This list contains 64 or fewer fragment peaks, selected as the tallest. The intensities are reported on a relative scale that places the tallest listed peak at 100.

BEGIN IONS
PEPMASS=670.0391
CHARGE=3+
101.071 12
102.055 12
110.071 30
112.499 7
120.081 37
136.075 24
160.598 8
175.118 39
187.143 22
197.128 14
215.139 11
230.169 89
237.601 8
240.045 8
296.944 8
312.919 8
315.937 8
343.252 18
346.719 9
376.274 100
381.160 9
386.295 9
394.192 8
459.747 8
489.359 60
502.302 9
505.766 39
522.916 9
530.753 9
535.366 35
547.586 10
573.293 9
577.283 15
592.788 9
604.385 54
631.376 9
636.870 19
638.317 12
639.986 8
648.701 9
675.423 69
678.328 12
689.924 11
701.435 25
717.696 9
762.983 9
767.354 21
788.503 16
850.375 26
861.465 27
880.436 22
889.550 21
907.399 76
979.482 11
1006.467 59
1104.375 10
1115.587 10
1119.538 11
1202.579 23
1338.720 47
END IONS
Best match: [+229.1629]-MDTTGDGVITIADLK[+229.1629] (99%)
Elemental formula: C81[13C]8H152N18[15N]2O29S
Mass error: -0.5 ppm
Explained intensity: 50%
Explained peaks:
187.143 internal IT-28
197.128 internal IT-18
215.139 internal IT
230.169 tag ion
376.274 y1
489.359 y2
577.283 b3
604.385 y3
675.423 y4
678.328 b4
788.503 y5
850.375 b6
889.550 y6
907.399 b7
1006.467 b8
1202.579 b10-18

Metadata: Species of origin: Nematostella vectensis. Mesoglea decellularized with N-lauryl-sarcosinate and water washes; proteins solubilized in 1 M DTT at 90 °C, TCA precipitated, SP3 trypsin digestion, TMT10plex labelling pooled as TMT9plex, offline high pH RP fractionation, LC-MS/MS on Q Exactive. Conditions of this sample: material: decellularized mesoglea (extracellular matrix). Digest: trypsin. Mass spectrometer used: Q Exactive.